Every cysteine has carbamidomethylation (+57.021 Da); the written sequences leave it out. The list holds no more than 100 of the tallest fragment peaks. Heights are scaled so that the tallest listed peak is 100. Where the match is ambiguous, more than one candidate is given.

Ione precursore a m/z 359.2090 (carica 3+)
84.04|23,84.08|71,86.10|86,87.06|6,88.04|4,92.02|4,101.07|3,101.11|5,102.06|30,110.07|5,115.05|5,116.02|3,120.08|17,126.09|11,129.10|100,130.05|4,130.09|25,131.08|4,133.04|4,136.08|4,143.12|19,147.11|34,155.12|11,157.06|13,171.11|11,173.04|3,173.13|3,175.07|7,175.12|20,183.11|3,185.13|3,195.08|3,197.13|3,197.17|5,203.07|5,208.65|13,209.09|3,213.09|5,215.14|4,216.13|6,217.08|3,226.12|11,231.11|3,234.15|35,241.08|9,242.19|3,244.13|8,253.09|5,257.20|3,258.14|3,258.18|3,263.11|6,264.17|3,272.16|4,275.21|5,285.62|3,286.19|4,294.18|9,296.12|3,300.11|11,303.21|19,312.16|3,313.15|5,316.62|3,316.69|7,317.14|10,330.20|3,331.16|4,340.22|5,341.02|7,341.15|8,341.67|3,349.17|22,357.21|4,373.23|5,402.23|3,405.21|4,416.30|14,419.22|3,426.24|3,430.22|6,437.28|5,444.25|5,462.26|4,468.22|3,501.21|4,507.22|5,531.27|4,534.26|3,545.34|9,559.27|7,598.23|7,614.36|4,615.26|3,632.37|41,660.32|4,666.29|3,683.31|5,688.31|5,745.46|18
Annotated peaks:
147.11	y1
632.37	y5
316.69	y5++
745.46	y6
373.23	y6++
216.13	b2
331.16	b3
444.25	b4
559.27	b5
129.10	y1-H2O
130.09	y1-NH3
242.19	y2-H2O
614.36	y5-H2O
313.15	b3-H2O
426.24	b4-H2O
101.11	a1
531.27	a5
357.21	internal-IN(+0.98)K
84.04	immonium E-H2O
84.08	immonium K-NH3
86.10	immonium L/I
102.06	immonium E
Suggested sequence: KSN(+0.98)IN(+0.98)KEIK, 70%; alternatively KSNIN(+0.98)KEIK picked at isotope +1, 20%
Precursor neutral mass: 1074.605 Da

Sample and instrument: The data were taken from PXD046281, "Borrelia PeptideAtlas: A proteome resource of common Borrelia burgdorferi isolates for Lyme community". Sample origin: Borreliella burgdorferi. Experimental condition: run type: fraction series; strain: B31-5A4; extract: total proteome, high pH reversed-phase fractionation; fraction: fraction 13.